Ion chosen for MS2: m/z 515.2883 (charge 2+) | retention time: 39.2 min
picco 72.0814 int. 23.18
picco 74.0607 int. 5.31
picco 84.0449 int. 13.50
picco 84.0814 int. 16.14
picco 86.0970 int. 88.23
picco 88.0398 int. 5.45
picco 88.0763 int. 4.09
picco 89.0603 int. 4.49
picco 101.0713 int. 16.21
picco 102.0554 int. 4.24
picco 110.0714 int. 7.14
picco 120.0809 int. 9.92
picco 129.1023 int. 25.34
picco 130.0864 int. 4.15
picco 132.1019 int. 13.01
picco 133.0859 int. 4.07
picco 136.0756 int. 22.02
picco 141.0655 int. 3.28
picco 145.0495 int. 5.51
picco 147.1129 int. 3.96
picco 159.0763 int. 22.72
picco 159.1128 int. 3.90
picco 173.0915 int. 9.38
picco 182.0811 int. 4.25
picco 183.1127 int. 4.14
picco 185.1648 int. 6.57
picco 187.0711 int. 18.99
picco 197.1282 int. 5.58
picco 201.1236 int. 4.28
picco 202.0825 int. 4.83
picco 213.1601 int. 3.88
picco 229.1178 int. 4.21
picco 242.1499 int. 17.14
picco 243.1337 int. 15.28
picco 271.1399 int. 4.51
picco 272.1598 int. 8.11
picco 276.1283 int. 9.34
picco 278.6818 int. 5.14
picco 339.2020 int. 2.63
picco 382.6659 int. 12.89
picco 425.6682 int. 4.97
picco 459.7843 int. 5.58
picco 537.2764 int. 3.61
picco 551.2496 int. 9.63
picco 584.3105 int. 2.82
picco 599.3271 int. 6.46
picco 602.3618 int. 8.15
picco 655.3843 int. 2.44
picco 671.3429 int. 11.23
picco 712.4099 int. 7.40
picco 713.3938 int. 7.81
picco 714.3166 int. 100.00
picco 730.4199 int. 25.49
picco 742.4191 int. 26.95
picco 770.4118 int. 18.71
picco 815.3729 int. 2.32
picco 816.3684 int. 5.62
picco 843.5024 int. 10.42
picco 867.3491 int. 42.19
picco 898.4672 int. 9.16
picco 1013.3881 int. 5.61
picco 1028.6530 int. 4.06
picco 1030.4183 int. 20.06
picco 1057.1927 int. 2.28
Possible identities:
* DALQRSVQL (confidence 99%)
Modifications: none
Molecular formula: C43H76N14O15
Cleavages seen: 7 of 8
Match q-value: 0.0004
Stretches of unproven order: D1-A2
Explained peaks: 72.0814 is V immonium, 84.0449 is Q-NH3 immonium, 86.0970 is L/I immonium, 88.0398 is a1, 101.0713 is Q immonium, 132.1019 is y1, 159.0763 is a2, 187.0711 is b2, 242.1499 is y2-H2O, 243.1337 is y2-NH3, 272.1598 is a3, 584.3105 is b5, 602.3618 is y5, 671.3429 is b6, 712.4099 is y6-H2O, 713.3938 is y6-NH3, 730.4199 is y6, 742.4191 is a7, 770.4118 is b7, 843.5024 is y7, 898.4672 is b8

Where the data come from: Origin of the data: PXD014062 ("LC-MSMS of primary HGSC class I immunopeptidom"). Sample origin: Homo sapiens. Enzyme field: none; sample not digested. The measurements were made on Q Exactive HF.